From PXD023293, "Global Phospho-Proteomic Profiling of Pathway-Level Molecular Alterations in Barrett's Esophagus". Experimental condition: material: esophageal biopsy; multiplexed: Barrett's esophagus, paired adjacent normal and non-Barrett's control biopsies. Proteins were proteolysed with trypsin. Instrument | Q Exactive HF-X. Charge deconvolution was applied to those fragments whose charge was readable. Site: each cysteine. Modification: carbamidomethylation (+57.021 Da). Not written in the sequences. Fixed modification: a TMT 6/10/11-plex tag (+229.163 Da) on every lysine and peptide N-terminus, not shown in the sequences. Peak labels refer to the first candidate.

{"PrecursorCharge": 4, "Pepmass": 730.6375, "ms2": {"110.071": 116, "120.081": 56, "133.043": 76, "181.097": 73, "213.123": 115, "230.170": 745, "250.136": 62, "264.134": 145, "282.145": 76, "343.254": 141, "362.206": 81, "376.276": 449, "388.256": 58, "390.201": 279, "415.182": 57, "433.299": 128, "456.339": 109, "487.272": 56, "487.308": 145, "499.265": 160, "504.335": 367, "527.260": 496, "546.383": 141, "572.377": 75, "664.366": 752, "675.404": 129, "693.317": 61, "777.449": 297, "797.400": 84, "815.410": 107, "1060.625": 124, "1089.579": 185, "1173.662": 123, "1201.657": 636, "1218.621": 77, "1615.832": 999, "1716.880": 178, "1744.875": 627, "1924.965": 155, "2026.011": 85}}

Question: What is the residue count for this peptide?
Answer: 19 residues.

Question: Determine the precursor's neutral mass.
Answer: Using (m/z − 1.00728) × 4, the mass is 2918.521 Da.

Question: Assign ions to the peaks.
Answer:
1615.832	b10
664.366	y3
230.170	intact tag
1201.657	b6
1744.875	b11
527.260	b2
376.276	y1
504.335	y2
777.449	y4
390.201	b1
1716.880	a11
499.265	a2
1924.965	b13-H2O
264.134	b2(2+)
487.308	y2-NH3
675.404	int PGYK
1173.662	a6
110.071	H immonium
2026.011	b14-H2O
362.206	a1
133.043	C(cam) immonium
415.182	int PTTD

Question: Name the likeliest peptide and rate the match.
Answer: CHPGYKPTTDEPTTVICQK
ID confidence: high, 99%